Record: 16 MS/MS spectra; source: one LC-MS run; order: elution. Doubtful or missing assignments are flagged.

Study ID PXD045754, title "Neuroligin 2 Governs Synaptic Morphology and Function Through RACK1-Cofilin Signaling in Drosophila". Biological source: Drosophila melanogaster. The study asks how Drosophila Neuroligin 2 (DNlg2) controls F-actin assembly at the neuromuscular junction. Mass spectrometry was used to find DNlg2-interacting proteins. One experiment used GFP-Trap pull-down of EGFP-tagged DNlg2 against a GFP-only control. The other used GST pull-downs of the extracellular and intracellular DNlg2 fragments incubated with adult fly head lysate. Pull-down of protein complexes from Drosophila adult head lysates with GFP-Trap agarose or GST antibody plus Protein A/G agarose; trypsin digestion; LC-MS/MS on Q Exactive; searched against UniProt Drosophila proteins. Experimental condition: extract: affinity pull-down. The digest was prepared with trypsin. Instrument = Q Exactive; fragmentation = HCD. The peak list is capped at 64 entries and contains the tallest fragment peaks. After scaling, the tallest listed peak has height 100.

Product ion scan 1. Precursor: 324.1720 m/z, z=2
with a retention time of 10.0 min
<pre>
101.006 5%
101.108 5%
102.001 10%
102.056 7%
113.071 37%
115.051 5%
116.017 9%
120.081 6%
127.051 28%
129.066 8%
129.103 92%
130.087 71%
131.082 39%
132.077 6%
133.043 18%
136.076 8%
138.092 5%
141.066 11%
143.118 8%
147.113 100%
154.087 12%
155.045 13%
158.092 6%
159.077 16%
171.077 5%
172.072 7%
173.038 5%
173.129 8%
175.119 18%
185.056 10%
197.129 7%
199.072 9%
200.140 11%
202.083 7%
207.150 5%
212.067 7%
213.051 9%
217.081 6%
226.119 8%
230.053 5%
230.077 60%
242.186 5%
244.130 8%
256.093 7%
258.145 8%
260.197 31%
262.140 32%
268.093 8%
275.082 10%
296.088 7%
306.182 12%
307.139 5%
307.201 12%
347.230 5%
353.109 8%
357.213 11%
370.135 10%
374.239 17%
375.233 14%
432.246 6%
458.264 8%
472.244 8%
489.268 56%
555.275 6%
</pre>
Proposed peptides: {"GTGDGLK": "weak, 55%"}
Neutral mass: 646.329 Da
Ions assigned:
101.108: Imm-K
129.103: y1-H2O
130.087: y1-NH3
131.082: a2
141.066: b2-H2O
147.113: y1
159.077: b2
230.077: internal GDG
242.186: y2-H2O
260.197: y2
370.135: b5-H2O
432.246: y4
472.244: y5-NH3
489.268: y5

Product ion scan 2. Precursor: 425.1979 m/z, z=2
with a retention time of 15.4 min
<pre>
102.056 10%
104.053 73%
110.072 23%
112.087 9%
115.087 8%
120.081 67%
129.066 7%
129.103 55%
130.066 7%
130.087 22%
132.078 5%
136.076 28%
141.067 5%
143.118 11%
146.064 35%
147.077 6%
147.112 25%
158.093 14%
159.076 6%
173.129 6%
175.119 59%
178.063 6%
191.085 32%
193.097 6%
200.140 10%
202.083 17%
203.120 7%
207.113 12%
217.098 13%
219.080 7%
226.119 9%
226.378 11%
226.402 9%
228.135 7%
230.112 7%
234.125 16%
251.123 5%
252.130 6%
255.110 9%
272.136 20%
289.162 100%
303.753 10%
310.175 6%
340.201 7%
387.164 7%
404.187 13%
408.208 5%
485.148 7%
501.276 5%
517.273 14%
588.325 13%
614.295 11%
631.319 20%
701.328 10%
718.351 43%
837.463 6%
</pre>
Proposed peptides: {"MSNLDNR": "very strong, 99%"}
Mods: none; Formula: C32H56N12O13S; Monoisotopic mass: 848.3811 Da; Bond coverage: 6 of 6; Protein match: ATP-binding cassette sub-family D member 3 (Abcd3, Q9VWC8); Neutral mass: 848.381 Da
Ions assigned:
104.053: Imm-M
112.087: Imm-R-NH3
158.093: y1-NH3
175.119: y1
191.085: a2
200.140: internal NL-CO
202.083: internal SN
219.080: b2
228.135: internal NL
272.136: y2-NH3
289.162: y2
387.164: y3-NH3
404.187: y3
517.273: y4
614.295: y5-NH3
631.319: y5
701.328: y6-NH3
718.351: y6

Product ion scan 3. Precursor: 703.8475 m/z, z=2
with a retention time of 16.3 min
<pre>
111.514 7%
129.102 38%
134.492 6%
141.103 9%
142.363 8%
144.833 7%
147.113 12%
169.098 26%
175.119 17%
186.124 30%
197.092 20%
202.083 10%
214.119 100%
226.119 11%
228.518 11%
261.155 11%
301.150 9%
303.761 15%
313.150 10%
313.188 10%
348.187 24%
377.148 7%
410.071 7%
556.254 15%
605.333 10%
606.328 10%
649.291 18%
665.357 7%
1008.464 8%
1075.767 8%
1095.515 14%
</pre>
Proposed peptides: {"VNVSNSNSSGISNK": "strong, 90%"}
Mods: none; Formula: C55H95N19O24; Monoisotopic mass: 1405.6797 Da; Bond coverage: 6 of 13; Protein match: Bent, isoform F (bt, D1YSG0); Neutral mass: 1405.680 Da
Ions assigned:
129.102: y1-H2O
147.113: y1
186.124: a2
197.092: b2-NH3
202.083: internal SN
214.119: b2
261.155: y2
301.150: internal NVS
313.188: b3
348.187: y3
605.333: y6

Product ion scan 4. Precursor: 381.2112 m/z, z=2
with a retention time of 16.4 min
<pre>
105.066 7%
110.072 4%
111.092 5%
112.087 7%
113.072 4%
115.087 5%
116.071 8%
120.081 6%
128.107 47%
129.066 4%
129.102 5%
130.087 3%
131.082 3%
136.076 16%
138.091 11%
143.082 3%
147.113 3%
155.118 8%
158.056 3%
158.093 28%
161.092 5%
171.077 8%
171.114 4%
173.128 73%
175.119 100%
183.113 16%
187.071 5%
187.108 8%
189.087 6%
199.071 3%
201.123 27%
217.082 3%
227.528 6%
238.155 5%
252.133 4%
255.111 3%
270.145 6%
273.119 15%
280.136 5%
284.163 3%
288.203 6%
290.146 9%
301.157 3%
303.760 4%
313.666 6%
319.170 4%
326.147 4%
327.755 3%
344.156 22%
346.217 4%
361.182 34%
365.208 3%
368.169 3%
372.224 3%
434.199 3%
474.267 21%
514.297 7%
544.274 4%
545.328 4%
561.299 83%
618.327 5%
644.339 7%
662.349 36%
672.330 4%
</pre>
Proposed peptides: {"VTSIADR": "very strong, 99%"}
Mods: none; Formula: C31H56N10O12; Monoisotopic mass: 760.4079 Da; Bond coverage: 6 of 6; Neutral mass: 760.408 Da
Ions assigned:
112.087: Imm-R-NH3
158.093: y1-NH3
161.092: internal TS-CO
171.077: internal TS-H2O
173.128: a2
175.119: y1
183.113: b2-H2O
187.071: internal AD
189.087: internal TS
201.123: b2
270.145: b3-H2O
273.119: y2-NH3
290.146: y2
344.156: y3-NH3
361.182: y3
474.267: y4
544.274: y5-NH3
561.299: y5
644.339: y6-H2O
662.349: y6

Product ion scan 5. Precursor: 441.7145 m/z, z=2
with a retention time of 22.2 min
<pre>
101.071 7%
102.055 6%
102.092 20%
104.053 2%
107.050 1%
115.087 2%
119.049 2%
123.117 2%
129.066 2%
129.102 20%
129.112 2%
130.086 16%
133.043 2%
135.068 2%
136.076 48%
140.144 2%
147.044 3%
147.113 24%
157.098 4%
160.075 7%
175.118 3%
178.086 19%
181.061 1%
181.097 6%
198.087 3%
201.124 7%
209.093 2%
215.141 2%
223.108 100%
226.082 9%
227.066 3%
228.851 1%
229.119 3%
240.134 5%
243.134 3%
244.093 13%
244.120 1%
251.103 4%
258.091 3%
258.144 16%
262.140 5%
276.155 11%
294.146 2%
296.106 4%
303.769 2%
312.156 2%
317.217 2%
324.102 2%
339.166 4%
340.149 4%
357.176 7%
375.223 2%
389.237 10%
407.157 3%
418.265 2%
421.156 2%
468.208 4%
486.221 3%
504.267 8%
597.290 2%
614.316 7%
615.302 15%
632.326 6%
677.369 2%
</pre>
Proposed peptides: {"SYQDLEK": "very strong, 98%"}
Mods: none; Formula: C38H59N9O15; Monoisotopic mass: 881.4131 Da; Bond coverage: 5 of 6; Protein match: FI04632p (nrv3, Q7JS69); Neutral mass: 881.414 Da
Ions assigned:
101.071: Imm-Q
102.055: Imm-E
129.102: y1-H2O
130.086: y1-NH3
136.076: Imm-Y
147.113: y1
201.124: internal DL-CO
215.141: internal LE-CO
223.108: a2
229.119: internal DL
243.134: internal LE
244.093: internal QD
251.103: b2
258.144: y2-H2O
276.155: y2
357.176: internal QDL
389.237: y3
407.157: internal YQD
486.221: internal QDLE
504.267: y4
614.316: y5-H2O
615.302: y5-NH3
632.326: y5

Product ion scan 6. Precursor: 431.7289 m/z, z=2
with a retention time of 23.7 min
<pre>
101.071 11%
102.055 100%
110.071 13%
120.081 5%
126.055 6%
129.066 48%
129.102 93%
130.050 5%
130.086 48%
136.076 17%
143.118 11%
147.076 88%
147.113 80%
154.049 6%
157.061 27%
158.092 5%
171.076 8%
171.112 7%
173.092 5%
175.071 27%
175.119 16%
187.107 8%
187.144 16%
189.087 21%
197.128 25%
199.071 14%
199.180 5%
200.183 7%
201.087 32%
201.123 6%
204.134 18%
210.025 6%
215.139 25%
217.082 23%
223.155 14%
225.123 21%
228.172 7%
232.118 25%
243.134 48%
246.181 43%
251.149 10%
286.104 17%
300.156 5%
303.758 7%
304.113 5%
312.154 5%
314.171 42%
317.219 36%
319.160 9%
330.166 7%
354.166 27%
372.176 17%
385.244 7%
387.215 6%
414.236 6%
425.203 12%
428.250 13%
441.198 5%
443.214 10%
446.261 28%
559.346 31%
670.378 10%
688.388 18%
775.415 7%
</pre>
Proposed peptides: {"SSELEAVK": "very strong, 99%"}
Mods: none; Formula: C36H63N9O15; Monoisotopic mass: 861.4444 Da; Bond coverage: 7 of 7; Neutral mass: 861.443 Da
Ions assigned:
102.055: Imm-E
129.102: y1-H2O
130.086: y1-NH3
147.076: a2
147.113: y1
157.061: b2-H2O
175.071: b2
228.172: y2-H2O
246.181: y2
286.104: b3-H2O
300.156: internal EAV
304.113: b3
312.154: internal SEL-H2O
314.171: internal LEA
317.219: y3
330.166: internal SEL
354.166: internal ELE-H2O
372.176: internal ELE
428.250: y4-H2O
443.214: internal ELEA
446.261: y4
559.346: y5
670.378: y6-H2O
688.388: y6
775.415: y7

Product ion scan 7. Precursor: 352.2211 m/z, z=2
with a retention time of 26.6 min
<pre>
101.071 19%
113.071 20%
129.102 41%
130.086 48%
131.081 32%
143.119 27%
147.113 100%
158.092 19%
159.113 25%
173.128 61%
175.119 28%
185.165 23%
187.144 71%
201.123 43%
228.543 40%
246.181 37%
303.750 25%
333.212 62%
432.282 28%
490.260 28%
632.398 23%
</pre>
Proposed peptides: {"ASIVSVK": "strong, 90%"}
Mods: none; Formula: C31H58N8O10; Monoisotopic mass: 702.4276 Da; Bond coverage: 5 of 6; Neutral mass: 702.428 Da
Ions assigned:
129.102: y1-H2O
130.086: y1-NH3
131.081: a2
147.113: y1
173.128: internal SI-CO
201.123: internal SI
246.181: y2
333.212: y3
432.282: y4
632.398: y6

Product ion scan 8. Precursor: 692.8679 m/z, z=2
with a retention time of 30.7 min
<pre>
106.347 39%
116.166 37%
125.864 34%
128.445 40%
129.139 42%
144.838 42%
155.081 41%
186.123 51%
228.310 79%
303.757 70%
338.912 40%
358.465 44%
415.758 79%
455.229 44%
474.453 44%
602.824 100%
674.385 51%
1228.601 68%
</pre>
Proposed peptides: unassigned
Neutral mass: 1383.721 Da

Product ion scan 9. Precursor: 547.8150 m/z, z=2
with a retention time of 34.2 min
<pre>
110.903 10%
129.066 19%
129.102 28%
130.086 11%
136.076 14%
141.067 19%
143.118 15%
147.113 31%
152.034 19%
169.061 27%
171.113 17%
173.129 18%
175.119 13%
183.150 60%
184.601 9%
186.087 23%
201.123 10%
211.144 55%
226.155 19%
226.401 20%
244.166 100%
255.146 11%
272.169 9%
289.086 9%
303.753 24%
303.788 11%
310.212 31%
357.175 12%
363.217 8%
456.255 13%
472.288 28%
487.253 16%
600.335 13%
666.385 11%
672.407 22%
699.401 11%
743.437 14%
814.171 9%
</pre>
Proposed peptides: {"GQPIVLGADPK": "very strong, 99%"}
Mods: none; Formula: C49H83N13O15; Monoisotopic mass: 1093.6132 Da; Bond coverage: 6 of 10; Neutral mass: 1093.615 Da
Ions assigned:
129.102: y1-H2O
130.086: y1-NH3
147.113: y1
169.061: b2-NH3
186.087: b2
226.155: y2-H2O
244.166: y2
255.146: a3
310.212: internal PIV
357.175: internal LGAD
487.253: y5
600.335: y6
699.401: y7

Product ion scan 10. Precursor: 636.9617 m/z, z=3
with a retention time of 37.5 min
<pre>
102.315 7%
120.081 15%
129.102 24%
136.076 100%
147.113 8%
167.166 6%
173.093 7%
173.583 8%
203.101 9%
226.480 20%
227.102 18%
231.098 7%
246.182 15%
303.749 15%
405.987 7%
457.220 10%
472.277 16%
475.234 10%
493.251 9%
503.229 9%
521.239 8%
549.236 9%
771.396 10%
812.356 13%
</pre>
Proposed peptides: {"KGYNAYDYYNANPEVK": "strong, 90%"}
Mods: none; Formula: C87H121N21O28; Monoisotopic mass: 1907.8690 Da; Bond coverage: 5 of 15; Protein match: Glycogen phosphorylase (Glyp, Q9XTL9); Neutral mass: 1907.863 Da
Ions assigned:
129.102: y1-H2O
136.076: Imm-Y
147.113: y1
227.102: internal PE
246.182: y2
472.277: y4
771.396: y7
812.356: b7

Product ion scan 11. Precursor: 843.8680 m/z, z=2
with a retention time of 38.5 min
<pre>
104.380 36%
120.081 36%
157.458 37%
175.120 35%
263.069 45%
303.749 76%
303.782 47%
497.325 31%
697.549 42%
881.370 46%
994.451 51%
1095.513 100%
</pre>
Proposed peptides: {"TEDM(+15.99)VTLSC(+57.02)TATGER": "strong, 90%"}
Mods: oxidation on M4 and carbamidomethylation on C9; Formula: C65H111N19O29S2; Monoisotopic mass: 1685.7237 Da; Bond coverage: 4 of 14; Protein match: Ryanodine receptor (RyR, Q24498); Neutral mass: 1685.721 Da
Ions assigned:
175.120: y1
881.370: y8
994.451: y9
1095.513: y10

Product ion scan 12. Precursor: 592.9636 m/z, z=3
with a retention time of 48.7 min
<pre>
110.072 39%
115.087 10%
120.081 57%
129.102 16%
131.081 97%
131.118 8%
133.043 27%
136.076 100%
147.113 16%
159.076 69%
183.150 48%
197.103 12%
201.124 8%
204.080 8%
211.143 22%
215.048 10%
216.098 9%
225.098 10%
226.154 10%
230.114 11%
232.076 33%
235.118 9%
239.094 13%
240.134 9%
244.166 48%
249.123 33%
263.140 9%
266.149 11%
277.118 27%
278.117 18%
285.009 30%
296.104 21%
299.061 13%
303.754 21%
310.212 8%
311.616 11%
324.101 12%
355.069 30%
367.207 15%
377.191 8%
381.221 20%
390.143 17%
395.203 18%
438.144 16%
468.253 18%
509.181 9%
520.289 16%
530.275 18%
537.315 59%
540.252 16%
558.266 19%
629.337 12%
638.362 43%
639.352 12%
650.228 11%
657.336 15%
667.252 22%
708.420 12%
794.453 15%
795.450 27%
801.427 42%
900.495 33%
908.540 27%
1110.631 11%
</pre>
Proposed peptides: {"SAAC(+57.02)YNPIVYGISHPK": "very strong, 99%"}
Mods: carbamidomethylation on C4; Formula: C80H121N21O23S; Monoisotopic mass: 1775.8665 Da; Bond coverage: 11 of 15; Protein match: Opsin Rh1 (ninaE, P06002); Neutral mass: 1775.869 Da
Ions assigned:
110.072: Imm-H
129.102: y1-H2O
131.081: a2
133.043: Imm-C(cam)
136.076: Imm-Y
147.113: y1
159.076: b2
183.150: internal PI-CO
197.103: internal SH-CO
201.124: internal IS
204.080: internal AC(+57.02)-CO
211.143: internal PI
225.098: internal SH
226.154: y2-H2O
230.114: b3
232.076: internal AC(+57.02)
235.118: internal HP
244.166: y2
263.140: internal VY
296.104: internal C(+57.02)Y-CO
310.212: internal PIV
324.101: internal C(+57.02)Y
381.221: y3
390.143: b4
395.203: internal GISH
438.144: internal C(+57.02)YN
468.253: y4
509.181: internal AC(+57.02)YN
638.362: y6
650.228: b6-NH3
667.252: b6
801.427: y7
900.495: y8
1110.631: y10

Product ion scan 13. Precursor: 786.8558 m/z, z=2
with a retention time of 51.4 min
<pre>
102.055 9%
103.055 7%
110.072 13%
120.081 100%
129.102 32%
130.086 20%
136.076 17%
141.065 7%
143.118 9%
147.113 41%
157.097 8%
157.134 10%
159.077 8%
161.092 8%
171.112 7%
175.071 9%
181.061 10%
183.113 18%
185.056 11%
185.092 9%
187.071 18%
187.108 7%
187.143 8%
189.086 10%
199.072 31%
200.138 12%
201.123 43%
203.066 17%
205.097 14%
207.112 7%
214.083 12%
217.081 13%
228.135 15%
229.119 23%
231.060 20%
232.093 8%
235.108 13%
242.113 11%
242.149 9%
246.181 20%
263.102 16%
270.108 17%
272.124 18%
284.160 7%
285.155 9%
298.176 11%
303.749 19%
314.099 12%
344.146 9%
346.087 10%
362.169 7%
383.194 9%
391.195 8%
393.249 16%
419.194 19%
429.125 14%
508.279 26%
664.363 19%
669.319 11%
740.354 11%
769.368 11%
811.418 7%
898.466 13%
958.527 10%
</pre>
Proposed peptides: {"IDDDTDSFGVDFVK": "very strong, 99%"}
Mods: none; Formula: C69H101N15O27; Monoisotopic mass: 1571.6991 Da; Bond coverage: 8 of 13; Protein match: Hulk, isoform F (hlk, E1JGY6); Neutral mass: 1571.697 Da
Ions assigned:
120.081: Imm-F
129.102: y1-H2O
130.086: y1-NH3
147.113: y1
201.123: a2
229.119: b2
246.181: y2
272.124: internal GVD
344.146: b3
346.087: internal DDD
362.169: internal VDF
391.195: internal SFGV
393.249: y3
419.194: internal FGVD
508.279: y4
664.363: y6
898.466: y8

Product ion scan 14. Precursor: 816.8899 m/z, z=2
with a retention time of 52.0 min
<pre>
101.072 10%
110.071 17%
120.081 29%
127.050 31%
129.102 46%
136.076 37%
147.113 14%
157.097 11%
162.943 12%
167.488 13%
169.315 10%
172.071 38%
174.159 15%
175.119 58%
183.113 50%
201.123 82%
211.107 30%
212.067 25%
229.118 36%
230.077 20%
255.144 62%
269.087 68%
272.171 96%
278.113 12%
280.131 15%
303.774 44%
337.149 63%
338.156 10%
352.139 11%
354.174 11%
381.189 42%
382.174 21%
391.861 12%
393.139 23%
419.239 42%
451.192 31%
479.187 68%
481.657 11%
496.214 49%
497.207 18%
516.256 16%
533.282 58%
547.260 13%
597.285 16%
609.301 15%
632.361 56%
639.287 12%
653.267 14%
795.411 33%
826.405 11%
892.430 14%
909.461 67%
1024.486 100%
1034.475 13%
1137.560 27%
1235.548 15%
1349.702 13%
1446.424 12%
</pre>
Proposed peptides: {"(-17.03)-QVGNNIDNYVNFPR": "very strong, 99%"}
Mods: cyclisation to pyroglutamate on the N-terminus; Formula: C72H105N21O23; Monoisotopic mass: 1631.7692 Da; Bond coverage: 11 of 13; Protein match: Multifunctional fusion protein (P5CDh1, Q8T3P0); Neutral mass: 1631.765 Da
Ions assigned:
101.072: Imm-Q
120.081: Imm-F
129.102: internal VG-CO
136.076: Imm-Y
157.097: internal VG
172.071: internal GN
175.119: y1
183.113: a2
201.123: internal ID-CO
211.107: b2
229.118: internal ID
230.077: internal DN
255.144: y2-NH3
272.171: y2
278.113: internal NY
354.174: a4
382.174: b4
393.139: internal DNY
419.239: y3
479.187: b5-NH3
496.214: b5
516.256: y4-NH3
533.282: y4
609.301: b6
632.361: y5
795.411: y6
892.430: y7-NH3
909.461: y7
1024.486: y8
1137.560: y9

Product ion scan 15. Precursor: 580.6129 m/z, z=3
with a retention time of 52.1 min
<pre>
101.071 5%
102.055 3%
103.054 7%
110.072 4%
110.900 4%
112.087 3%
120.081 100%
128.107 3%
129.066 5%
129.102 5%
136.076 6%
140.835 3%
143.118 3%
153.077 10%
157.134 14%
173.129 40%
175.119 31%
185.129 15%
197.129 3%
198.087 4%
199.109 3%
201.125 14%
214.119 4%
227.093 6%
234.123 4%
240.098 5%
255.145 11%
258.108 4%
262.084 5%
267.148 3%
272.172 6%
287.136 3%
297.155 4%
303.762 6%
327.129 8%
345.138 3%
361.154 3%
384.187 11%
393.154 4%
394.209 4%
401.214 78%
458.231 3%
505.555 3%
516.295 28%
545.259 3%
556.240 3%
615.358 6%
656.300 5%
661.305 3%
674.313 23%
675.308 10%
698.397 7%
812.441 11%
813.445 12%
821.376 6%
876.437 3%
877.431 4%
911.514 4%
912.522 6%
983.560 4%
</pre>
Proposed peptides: {"TVEQSLNFFGTDPER": "very strong, 99%"}
Mods: none; Formula: C76H114N20O27; Monoisotopic mass: 1738.8162 Da; Bond coverage: 7 of 14; Protein match: Calcium-transporting ATPase sarcoplasmic/endoplasmic reticulum type (SERCA, P22700); Neutral mass: 1738.817 Da
Ions assigned:
101.071: Imm-Q
102.055: Imm-E
112.087: Imm-R-NH3
120.081: Imm-F
173.129: a2
175.119: y1
201.125: b2
240.098: internal EQ-H2O
258.108: internal EQ
287.136: y2-NH3
384.187: y3-NH3
401.214: y3
458.231: b4
545.259: b5
656.300: y6-H2O
674.313: y6
821.376: y7

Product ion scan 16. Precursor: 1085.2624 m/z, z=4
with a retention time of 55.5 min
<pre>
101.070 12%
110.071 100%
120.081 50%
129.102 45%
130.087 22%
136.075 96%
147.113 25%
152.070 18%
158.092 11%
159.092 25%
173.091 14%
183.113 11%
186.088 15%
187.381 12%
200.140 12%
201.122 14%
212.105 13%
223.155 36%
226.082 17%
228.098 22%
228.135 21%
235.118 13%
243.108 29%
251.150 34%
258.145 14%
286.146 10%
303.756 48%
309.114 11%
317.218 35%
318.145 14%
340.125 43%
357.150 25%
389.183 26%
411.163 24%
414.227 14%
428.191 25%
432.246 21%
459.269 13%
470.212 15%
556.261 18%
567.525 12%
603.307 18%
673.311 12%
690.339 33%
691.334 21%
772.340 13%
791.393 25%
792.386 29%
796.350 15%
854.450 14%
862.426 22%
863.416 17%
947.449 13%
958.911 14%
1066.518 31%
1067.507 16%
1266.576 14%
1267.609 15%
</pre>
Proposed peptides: unassigned
Neutral mass: 4337.020 Da